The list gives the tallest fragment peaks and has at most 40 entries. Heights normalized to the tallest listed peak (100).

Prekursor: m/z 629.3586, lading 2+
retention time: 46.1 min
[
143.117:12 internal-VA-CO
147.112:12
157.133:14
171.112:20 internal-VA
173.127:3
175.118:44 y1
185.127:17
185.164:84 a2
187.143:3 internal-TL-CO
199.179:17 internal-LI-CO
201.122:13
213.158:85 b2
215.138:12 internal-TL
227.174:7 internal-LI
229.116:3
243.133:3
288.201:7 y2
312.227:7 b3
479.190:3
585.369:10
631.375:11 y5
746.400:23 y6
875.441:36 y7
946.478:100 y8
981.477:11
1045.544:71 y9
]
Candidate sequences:
1. VLVAEDETLIR - confident
Modified residues: none | Formula: C55H96N14O19 | Monoisotopic mass: 1256.6976 Da | Share of listed intensity explained: 86% | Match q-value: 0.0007 | Stretches of unproven order: V1-L2, E7-L9

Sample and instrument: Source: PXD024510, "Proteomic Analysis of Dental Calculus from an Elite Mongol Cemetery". Sample conditions: organism: Homo sapiens; material: dental calculus (archaeological); extract: SP3 protein extraction, trypsin digest. Digestion: trypsin. The measurements were made on Q Exactive.